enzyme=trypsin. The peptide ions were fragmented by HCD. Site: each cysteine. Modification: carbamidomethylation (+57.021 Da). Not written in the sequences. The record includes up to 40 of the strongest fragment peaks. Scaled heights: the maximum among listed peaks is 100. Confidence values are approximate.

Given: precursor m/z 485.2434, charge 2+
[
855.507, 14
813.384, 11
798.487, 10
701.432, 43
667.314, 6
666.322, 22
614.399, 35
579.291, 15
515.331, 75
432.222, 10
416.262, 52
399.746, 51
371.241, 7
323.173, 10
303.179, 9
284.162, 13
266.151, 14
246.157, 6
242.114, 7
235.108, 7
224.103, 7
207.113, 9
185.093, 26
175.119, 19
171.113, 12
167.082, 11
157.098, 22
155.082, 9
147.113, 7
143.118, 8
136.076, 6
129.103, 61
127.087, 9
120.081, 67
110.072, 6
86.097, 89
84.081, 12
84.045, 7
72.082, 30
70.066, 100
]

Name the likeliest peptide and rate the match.
GVFSFEAGR
Estimated confidence: confident, 99%

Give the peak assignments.
imm(V)	72.08
imm(E-H2O)	84.05
imm(F)	120.08
a2	129.10
b2	157.10
y1	175.12
y3	303.18
y4	432.22
y5	579.29
y6	666.32
b6	667.31
y7	813.38
Probably co-isolated: LGPSVVGLAR (2+, m/z 484.80): b2 171.11, y2 246.16, y4 416.26, y5 515.33, y6 614.40, y7 701.43, y8 798.49, y9 855.51